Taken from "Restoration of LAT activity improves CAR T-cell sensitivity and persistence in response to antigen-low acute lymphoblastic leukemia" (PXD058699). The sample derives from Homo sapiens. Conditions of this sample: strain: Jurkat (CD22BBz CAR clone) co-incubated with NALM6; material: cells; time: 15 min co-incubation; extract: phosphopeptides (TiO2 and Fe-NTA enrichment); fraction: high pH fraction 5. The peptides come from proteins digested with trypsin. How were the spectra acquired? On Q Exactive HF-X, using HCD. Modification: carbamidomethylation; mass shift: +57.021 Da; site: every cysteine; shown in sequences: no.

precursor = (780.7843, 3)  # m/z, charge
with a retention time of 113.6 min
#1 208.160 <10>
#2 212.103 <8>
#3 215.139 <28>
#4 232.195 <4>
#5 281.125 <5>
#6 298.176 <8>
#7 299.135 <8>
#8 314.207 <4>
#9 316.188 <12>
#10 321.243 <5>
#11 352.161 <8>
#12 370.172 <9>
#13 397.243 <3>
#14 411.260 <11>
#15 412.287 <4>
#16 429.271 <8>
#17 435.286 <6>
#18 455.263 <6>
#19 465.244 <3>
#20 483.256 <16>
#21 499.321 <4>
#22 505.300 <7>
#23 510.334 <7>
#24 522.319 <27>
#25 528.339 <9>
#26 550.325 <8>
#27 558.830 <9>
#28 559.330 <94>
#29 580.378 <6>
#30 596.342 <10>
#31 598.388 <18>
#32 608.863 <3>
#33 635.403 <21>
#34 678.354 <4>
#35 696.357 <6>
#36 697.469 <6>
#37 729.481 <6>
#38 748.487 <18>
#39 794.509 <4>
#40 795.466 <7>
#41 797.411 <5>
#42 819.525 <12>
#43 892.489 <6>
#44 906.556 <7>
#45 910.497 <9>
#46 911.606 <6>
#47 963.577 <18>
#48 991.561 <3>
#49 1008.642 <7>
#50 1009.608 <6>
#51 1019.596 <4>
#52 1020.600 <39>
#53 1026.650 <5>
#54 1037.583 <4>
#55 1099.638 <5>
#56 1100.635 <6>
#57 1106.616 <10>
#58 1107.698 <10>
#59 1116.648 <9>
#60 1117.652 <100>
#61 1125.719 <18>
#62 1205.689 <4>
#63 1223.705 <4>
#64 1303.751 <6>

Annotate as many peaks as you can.
208.160 [y2] | 212.103 [internal PGG] | 215.139 [b2] | 232.195 [internal VK(+4)] | 298.176 [b3-H2O] | 299.135 [internal PGGS] | 314.207 [internal TLV] | 316.188 [b3] | 321.243 [y3] | 370.172 [internal PGGSA] | 397.243 [internal PISV] | 411.260 [b4-H2O] | 429.271 [b4] | 435.286 [y4] | 483.256 [internal PGGSAL] | 510.334 [b5-H2O] | 522.319 [y5] | 528.339 [b5] | 550.325 [y12-H2O^2] | 559.330 [y12^2] | 608.863 [y13^2] | 635.403 [y6] | 729.481 [b7-H3PO4] | 748.487 [y7] | 819.525 [y8] | 906.556 [y9] | 963.577 [y10] | 1020.600 [y11] | 1026.650 [b10-H3PO4] | 1099.638 [y12-H2O] | 1100.635 [y12-NH3] | 1106.616 [b10-H2O] | 1117.652 [y12] | 1125.719 [b11-H3PO4] | 1205.689 [b11-H2O] | 1223.705 [b11] | 1303.751 [y14]

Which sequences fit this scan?
TITLVK(+4)S(ph)PISVPGGSALISNLGK(+4)
Est. probability: 99%